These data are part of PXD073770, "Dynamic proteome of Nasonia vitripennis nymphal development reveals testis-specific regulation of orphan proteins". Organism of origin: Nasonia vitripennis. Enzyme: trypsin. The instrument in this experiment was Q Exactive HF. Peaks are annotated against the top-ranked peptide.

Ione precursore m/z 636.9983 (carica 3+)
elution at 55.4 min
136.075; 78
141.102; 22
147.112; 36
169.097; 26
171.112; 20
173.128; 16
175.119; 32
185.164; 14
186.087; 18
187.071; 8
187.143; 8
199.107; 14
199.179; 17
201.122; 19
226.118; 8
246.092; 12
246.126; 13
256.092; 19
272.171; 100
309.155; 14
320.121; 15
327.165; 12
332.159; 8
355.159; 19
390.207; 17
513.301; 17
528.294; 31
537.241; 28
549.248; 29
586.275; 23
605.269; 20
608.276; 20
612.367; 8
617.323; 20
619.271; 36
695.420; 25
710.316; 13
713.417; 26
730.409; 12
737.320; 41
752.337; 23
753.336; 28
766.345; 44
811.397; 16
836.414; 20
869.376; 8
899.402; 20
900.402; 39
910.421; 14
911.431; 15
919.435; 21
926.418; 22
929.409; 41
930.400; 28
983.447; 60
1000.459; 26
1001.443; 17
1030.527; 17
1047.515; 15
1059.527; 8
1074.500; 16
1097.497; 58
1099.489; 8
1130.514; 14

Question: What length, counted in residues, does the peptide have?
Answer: Its length is 17 residues.

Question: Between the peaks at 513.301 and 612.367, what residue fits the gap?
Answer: Here the gap is 99.066, a match for valine (V) with its residue mass of 99.068.

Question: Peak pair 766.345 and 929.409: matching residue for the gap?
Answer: The residue matching the gap of 163.064 is tyrosine (Y), residue mass 163.063.

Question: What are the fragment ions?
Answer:
175.119,y1
390.207,y3
619.271,y5
766.345,y6
929.409,y7
1097.497,y9
549.248,y9 2+
513.301,b5
612.367,b6
713.417,b7
199.107,b4-NH3 2+
332.159,internal PAY
136.075,Y immonium

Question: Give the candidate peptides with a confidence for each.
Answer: VKDAVVTVPAYFNDSQR (prob. 99%)

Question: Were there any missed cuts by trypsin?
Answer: Number missed: 1, directly after K2.

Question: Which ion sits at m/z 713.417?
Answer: m/z 713.417 is due to b7, that is, the first 7 residues (VKDAVVT), charge 1+.

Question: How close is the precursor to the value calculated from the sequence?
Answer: By calculation the m/z is 636.9987, which means an error of -0.6 ppm.